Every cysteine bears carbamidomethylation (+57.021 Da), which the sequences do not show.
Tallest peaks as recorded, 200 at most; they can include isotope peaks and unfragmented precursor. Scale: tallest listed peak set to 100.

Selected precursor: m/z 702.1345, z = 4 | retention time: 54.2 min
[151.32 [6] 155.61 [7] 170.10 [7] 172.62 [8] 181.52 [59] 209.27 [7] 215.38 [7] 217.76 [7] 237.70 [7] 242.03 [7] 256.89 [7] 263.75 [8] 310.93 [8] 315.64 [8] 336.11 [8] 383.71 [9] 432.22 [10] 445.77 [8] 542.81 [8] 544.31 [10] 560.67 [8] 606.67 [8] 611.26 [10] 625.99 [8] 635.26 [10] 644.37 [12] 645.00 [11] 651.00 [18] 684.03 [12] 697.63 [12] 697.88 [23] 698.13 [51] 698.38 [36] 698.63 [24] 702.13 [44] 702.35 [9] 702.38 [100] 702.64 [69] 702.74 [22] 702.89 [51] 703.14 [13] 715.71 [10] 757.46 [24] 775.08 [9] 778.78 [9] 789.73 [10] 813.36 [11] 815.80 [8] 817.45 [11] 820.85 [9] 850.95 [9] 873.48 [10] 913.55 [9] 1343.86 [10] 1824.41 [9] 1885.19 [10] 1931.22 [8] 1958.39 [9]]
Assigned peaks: 432.22 y4 | 644.37 y6 +VL | 757.46 y7 +I | 913.55 y9 +GV | 817.45 y22^3+ | 697.63 precursor-H2O^4+ | 697.88 precursor-NH3^4+ | 702.13 precursor^4+ | 698.13 precursor-NH3^4+ 13C | 698.38 precursor-NH3^4+ 13C2 | 698.63 precursor-NH3^4+ 13C3 | 702.38 precursor^4+ 13C | 702.64 precursor^4+ 13C2 | 702.89 precursor^4+ 13C3
Sequence: QNIKPQVDRFIFPDGHGVIVLAEGR, probability 90%
Formula: C127H201N37O35; Monoisotopic mass: 2804.5086 Da; Error: +0.1 ppm; Share of listed intensity explained: 51%; Bond coverage: 5 of 24; From protein: Adenosylhomocysteinase (CHLRE_03g204250v5, A8IXE0); Position in protein: 368-392; Species: Chlamydomonas reinhardtii; Precursor neutral mass: 2804.509 Da; Stretches of unproven order: Q1-I3, K4-H16, G17-V18, V20-L21, A22-R25

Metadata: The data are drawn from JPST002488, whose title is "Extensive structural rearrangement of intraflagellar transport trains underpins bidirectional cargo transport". Source organism: Chlamydomonas reinhardtii. The protease here was trypsin. Data were collected on Orbitrap Eclipse.